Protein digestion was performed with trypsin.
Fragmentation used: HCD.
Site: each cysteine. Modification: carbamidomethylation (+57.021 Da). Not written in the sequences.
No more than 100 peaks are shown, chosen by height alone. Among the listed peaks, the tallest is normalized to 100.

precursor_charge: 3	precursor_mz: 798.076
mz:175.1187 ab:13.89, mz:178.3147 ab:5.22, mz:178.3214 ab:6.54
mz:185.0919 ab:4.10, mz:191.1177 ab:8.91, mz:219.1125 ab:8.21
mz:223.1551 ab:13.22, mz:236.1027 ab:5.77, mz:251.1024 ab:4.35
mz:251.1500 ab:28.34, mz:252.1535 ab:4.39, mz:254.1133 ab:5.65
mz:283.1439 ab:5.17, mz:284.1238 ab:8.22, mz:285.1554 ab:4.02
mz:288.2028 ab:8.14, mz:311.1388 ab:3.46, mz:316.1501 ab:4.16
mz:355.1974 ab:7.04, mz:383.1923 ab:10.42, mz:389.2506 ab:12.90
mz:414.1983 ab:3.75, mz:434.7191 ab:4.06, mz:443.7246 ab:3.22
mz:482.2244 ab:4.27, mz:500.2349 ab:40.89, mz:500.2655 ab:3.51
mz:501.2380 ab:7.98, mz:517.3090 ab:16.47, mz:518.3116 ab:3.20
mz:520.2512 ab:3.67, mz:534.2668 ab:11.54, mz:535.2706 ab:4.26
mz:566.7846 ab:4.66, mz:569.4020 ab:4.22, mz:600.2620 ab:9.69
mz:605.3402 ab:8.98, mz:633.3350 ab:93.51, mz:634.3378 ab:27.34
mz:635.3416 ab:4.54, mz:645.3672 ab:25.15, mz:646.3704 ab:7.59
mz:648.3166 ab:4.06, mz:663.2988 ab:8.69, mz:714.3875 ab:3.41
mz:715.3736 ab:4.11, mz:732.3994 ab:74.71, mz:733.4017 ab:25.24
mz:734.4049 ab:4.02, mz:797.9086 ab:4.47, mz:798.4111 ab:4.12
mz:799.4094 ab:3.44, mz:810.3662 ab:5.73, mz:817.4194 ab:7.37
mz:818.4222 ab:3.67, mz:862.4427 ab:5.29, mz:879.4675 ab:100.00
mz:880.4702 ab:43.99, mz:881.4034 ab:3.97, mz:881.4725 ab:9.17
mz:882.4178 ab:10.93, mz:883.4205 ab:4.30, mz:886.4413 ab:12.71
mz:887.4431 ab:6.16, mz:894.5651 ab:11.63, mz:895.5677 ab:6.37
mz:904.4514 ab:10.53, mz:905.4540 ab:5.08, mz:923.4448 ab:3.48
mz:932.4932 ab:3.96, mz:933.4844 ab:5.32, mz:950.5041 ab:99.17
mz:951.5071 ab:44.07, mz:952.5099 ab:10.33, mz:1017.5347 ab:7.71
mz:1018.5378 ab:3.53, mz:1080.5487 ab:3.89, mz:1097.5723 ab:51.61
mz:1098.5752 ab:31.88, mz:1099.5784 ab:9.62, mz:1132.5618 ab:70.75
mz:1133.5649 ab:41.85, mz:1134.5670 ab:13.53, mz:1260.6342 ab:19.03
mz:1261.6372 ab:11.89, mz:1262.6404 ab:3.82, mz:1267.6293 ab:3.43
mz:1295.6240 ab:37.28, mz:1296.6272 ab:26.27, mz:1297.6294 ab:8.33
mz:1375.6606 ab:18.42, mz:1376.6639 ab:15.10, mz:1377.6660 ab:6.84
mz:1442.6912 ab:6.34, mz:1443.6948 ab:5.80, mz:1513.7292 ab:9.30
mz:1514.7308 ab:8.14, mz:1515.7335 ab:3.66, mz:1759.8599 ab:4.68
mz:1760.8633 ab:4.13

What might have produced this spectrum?
HLPADVPSSLDYFAFSQQTLR
Confidence: 90%
Alternatives: none

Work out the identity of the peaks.
y7 (879.4675) | y8 (950.5041) | b6 (633.3350) | y6 (732.3994) | b11 (1132.5618) | y9 (1097.5723) | y8 isotope (951.5071) | y7 isotope (880.4702) | b11 isotope (1133.5649) | internal PSSLD (500.2349) | b12 (1295.6240) | y9 isotope (1098.5752) | b2 (251.1500) | b6 isotope (634.3378) | b12 isotope (1296.6272) | y6 isotope (733.4017) | y5 (645.3672) | y10 (1260.6342) | y11 (1375.6606) | y4 (517.3090) | y11 isotope (1376.6639) | y1 (175.1187) | b11 2nd isotope (1134.5670) | a2 (223.1551) | y3 (389.2506) | b9-H2O (886.4413) | y10 isotope (1261.6372) | b5 (534.2668) | b9 (904.4514) | internal PADV (383.1923) | y8 2nd isotope (952.5099) | y9 2nd isotope (1099.5784) | b14 (1513.7292) | y7 2nd isotope (881.4725) | a6 (605.3402) | internal FA-CO (191.1177) | internal PSSLDY (663.2988) | b12 2nd isotope (1297.6294) | internal PAD (284.1238) | internal FA (219.1125) | y2 (288.2028) | b14 isotope (1514.7308) | internal PSSLD isotope (501.2380) | b10 (1017.5347) | y5 isotope (646.3704) | b8 (817.4194) | y11 2nd isotope (1377.6660) | b13 (1442.6912) | b9-H2O isotope (887.4431) | b13 isotope (1443.6948) | y8-NH3 (933.4844) | y7-NH3 (862.4427) | internal YF-CO (283.1439) | b9 isotope (905.4540) | y15 (1759.8599) | b11^2+ (566.7846) | b6 2nd isotope (635.3416) | b2 isotope (252.1535) | b5 isotope (535.2706) | internal SLD (316.1501) | y15 isotope (1760.8633) | y6-NH3 (715.3736) | internal PS (185.0919) | b12^2+ (648.3166) | y6 2nd isotope (734.4049) | y8-H2O (932.4932) | y9-NH3 (1080.5487) | y10 2nd isotope (1262.6404) | b8 isotope (818.4222) | b14 2nd isotope (1515.7335) | b10 isotope (1018.5378) | b10-H2O^2+ (500.2655) | internal YF (311.1388) | a12 (1267.6293) | y6-H2O (714.3875) | b9-H2O^2+ (443.7246) | y4 isotope (518.3116)